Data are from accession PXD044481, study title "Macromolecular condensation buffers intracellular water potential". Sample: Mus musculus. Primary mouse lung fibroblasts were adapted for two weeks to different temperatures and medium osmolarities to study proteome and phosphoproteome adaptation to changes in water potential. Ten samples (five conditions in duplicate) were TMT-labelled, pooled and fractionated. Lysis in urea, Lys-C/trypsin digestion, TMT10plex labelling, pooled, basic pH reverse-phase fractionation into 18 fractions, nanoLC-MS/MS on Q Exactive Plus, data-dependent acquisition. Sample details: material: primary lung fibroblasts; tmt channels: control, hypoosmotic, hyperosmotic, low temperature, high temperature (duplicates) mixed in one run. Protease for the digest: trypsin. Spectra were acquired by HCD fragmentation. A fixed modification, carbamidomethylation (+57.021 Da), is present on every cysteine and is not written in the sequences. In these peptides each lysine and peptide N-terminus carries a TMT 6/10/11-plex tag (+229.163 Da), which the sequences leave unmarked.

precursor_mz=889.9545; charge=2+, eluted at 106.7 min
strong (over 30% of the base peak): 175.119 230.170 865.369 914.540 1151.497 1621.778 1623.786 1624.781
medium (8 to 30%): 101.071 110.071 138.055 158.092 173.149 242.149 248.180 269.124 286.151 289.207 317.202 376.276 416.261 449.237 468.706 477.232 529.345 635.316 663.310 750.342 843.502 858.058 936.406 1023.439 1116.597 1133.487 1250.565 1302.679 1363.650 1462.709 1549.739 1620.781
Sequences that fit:
- SCWSDASQVILQR: near certain, 99%
Chemical formula: C73[13C]4H124N21[15N]O24S | Calculated monoisotopic mass: 1777.8984 Da | Precursor error: -2.2 ppm | Cleavages seen: 11 of 12 | Source protein: Alpha-ketoglutarate-dependent dioxygenase alkB homolog 7, mitochondrial (Alkbh7, Q9D6Z0) | Organism: Mus musculus | Precursor neutral mass: 1777.894 Da | Residues whose order the peaks leave open: L11-Q12
Ions assigned:
175.119,y1 +R
416.261,y3 +LQ
529.345,y4 +I
843.502,y7 +SQV
914.540,y8 +A
1116.597,y10 +SD
1302.679,y11 +W
1462.709,y12 +C
317.202,b1 +S
477.232,b2 +C
663.310,b3 +W
750.342,b4 +S
865.369,b5 +D
936.406,b6 +A
1023.439,b7 +S
1151.497,b8 +Q
1250.565,b9 +V
1363.650,b10 +I
158.092,y1-NH3
286.151,y2-NH3
1133.487,b8-H2O
289.207,a1
449.237,a2
635.316,a3
242.149,LQ internal
101.071,Q immonium
230.170,tag ion